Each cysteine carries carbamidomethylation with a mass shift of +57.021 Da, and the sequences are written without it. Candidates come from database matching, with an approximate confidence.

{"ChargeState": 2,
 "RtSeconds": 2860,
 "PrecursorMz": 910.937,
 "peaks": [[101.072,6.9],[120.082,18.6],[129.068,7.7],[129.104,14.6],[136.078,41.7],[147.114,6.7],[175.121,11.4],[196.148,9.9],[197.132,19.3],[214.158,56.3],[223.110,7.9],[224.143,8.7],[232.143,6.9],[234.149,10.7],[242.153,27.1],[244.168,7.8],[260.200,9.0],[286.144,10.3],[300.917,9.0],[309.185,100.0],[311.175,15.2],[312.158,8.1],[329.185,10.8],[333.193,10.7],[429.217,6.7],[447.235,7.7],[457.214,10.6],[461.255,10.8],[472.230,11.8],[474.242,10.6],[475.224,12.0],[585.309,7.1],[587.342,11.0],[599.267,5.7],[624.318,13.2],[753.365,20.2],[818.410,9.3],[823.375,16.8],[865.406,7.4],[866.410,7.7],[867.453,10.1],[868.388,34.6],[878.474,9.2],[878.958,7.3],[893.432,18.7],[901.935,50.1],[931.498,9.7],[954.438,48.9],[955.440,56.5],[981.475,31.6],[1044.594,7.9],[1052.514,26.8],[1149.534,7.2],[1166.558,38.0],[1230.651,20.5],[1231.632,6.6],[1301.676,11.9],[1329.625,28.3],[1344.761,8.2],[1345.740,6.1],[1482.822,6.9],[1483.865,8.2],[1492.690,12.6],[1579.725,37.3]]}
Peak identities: y(1) +R = 175.12 | y(2) +G = 232.14 | y(3) +T = 333.19 | y(4) +Q = 461.26 | y(5) +Y = 624.32 | y(6) +E = 753.37 | y(7) +D = 868.39 | y(8) +L = 981.48 | y(9) +A = 1052.51 | y(10) +N = 1166.56 | y(11) +Y = 1329.63 | y(12) +Y = 1492.69 | y(13) +S = 1579.73 | b(2) +QI = 242.15 | b(3) +S = 329.19 | y(10)-NH3 = 1149.53 | b(2)-H2O = 224.14 | b(3)-H2O = 311.18 | b(3)-NH3 = 312.16 | b(4)-H2O = 474.24 | b(4)-NH3 = 475.22 | b(7)-NH3 = 823.38 | a(1) = 101.07 | a(2) = 214.16 | precursor-H2O++ = 901.94 | Y immonium = 136.08
Call: QISYYNALDEYQTGR
Estimated confidence: near certain, 99%
Mods: none
Calculated monoisotopic mass: 1819.8377 Da
Bond coverage: 13 of 14
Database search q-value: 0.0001
Precursor neutral mass: 1819.859 Da
Order taken from the database: Q1-I2

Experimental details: Conditions of this sample: material: bacterial cells; medium: meat simulation medium; time: exponential growth phase. The protein sample was treated with trypsin for digestion. Measured on Q Exactive HF-X (HCD).